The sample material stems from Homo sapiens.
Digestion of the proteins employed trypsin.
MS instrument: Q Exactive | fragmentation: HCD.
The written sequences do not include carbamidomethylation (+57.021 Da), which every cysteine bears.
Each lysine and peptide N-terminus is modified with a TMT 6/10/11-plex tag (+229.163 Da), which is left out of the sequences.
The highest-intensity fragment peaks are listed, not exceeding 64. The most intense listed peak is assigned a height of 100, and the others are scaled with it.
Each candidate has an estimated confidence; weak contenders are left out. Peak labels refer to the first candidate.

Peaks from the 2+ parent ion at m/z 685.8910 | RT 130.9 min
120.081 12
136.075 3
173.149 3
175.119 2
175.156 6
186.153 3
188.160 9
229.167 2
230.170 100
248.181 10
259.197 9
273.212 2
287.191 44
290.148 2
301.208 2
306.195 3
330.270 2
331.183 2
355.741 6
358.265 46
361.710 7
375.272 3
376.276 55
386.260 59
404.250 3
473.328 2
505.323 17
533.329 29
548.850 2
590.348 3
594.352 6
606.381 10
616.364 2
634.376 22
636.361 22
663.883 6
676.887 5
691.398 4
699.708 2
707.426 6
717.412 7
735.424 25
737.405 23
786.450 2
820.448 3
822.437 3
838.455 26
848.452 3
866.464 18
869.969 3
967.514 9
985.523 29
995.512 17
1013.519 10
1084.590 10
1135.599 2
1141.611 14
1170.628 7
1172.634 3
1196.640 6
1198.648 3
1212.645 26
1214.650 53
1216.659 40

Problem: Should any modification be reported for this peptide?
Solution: Nope.

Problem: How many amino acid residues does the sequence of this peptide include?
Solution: It has 8 residues.

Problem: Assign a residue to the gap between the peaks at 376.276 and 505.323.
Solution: It works out to 129.047, which fits glutamate (E) (residue mass 129.043).

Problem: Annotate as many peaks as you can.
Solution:
120.081	imm(F)
230.170	intact tag
259.197	a1
287.191	b1
358.265	a2
376.276	y1
386.260	b2
505.323	y2
533.329	b3
606.381	a4
616.364	b4-H2O
634.376	b4
636.361	y3
676.887	precursor-H2O 2+
707.426	a5
717.412	b5-H2O
735.424	b5
737.405	y4
820.448	y5-H2O
838.455	y5
848.452	b6-H2O
866.464	b6
967.514	y6-H2O
985.523	y6
995.512	b7
1084.590	y7

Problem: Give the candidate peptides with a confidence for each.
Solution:
1. GVFTTMEK | very high, 99%

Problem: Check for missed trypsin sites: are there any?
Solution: Count: 0.

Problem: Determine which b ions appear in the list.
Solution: b1, b2, b3, b4, b5, b6 and b7.

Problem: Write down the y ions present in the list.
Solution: y1, y2, y3, y4, y5, y6 and y7.

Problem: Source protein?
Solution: Glyceraldehyde-3-phosphate dehydrogenase (GAPDH, P04406), residues 100 to 107.